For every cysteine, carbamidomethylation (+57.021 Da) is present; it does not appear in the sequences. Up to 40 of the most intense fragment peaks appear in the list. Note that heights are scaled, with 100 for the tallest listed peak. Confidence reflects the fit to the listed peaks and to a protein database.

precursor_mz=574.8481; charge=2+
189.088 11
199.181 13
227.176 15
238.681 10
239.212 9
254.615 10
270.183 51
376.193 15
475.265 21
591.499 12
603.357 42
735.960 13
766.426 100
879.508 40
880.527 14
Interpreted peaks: 376.193 y3; 475.265 y4; 603.357 y5; 766.426 y6; 879.508 y7; 199.181 int LI-CO; 227.176 int LI
Best candidate: RLIYKVSNR
Conf.: very likely, 90%
Lower-ranked matches: nothing close
Molecular formula: C51H89N17O13 | Share of listed intensity explained: 65% | Protein match: Immunoglobulin kappa variable 2-30 (IGKV2-30, P06310) | Location: 71-79

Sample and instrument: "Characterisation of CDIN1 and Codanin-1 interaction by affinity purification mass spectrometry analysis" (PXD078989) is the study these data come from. The sample is from Homo sapiens. Sample conditions: strain: HUDEP-2. Digested with trypsin. Fragmentation: HCD; instrument: Q Exactive.